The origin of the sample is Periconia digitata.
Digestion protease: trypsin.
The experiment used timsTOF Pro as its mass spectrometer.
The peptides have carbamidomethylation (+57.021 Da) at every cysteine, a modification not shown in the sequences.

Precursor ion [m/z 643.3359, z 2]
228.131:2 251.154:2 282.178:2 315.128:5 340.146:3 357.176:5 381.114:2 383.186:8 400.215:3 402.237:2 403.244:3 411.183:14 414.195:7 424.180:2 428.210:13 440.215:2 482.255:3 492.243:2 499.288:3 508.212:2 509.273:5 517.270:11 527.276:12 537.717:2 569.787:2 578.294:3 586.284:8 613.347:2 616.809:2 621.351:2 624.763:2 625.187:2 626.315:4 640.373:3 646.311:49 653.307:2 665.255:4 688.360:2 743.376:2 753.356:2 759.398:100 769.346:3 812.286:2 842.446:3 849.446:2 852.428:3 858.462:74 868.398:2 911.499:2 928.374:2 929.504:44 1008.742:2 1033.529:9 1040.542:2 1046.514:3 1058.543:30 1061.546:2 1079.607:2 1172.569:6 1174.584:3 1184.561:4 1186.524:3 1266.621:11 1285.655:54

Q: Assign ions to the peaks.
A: 228.13 = b2, 315.13 = internal-NEA, 340.15 = b3-NH3, 357.18 = b3, 400.22 = a4, 402.24 = y3, 411.18 = b4-NH3, 414.20 = internal-NEAV, 428.21 = b4, 499.29 = a5, 509.27 = b5-H2O, 517.27 = y4, 527.28 = b5, 578.29 = y10-NH3++, 640.37 = b6, 646.31 = y5, 759.40 = y6, 858.46 = y7, 911.50 = y8-H2O, 929.50 = y8, 1040.54 = y9-H2O, 1058.54 = y9, 1172.57 = y10

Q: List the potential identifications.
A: LNEAVLEDVQR
Conf.: very high
Other contenders: n/a